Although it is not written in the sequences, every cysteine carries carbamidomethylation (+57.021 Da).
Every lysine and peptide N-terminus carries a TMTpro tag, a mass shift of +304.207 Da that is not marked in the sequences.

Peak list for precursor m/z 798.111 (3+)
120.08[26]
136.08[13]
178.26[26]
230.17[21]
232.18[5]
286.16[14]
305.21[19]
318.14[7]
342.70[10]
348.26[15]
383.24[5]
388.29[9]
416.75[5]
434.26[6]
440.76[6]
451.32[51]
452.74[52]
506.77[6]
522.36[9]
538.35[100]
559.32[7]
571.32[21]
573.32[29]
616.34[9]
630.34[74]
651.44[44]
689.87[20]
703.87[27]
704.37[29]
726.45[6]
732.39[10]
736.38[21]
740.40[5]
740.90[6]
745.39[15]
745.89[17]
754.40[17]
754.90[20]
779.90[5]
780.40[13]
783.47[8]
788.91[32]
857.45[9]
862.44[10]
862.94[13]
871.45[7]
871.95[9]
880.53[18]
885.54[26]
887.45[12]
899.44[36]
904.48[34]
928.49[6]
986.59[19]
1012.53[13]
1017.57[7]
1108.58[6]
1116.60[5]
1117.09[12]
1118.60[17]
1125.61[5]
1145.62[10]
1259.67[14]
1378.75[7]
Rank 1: QREADIQNFTSFISK
Posterior probability: 99%
Close rivals: nothing close
Formula: C94[13C]14H172N24[15N]4O32
Explained intensity: 63%
From protein: Enoyl-CoA delta isomerase 1, mitochondrial (Eci1, P42125)
Location: 256-270
Species: Mus musculus
Neutral mass: 2391.311 Da
Peak assignments: 120.08 [imm(F)]; 305.21 [cleaved tag]; 451.32 [y1]; 452.74 [b5++]; 538.35 [y2]; 573.32 [b7++]; 630.34 [b8++]; 651.44 [y3]; 703.87 [b9++]; 704.37 [b9++ isotope]; 745.39 [b10-H2O++]; 745.89 [b10-H2O++ isotope]; 754.40 [b10++]; 754.90 [b10++ isotope]; 788.91 [b11-H2O++]; 862.44 [b12-H2O++]; 862.94 [b12-H2O++ isotope]; 871.45 [b12++]; 871.95 [b12++ isotope]; 885.54 [y5]; 887.45 [b5-NH3]; 904.48 [b5]; 986.59 [y6]; 1017.57 [b6]; 1145.62 [b7]; 1259.67 [b8]

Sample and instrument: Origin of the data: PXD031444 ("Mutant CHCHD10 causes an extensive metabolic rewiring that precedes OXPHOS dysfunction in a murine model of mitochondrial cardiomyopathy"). The sample analysed here came from Mus musculus. Sample details: material: heart. Enzyme: trypsin. Fragmentation was carried out by HCD, with Orbitrap Fusion Lumos as the instrument.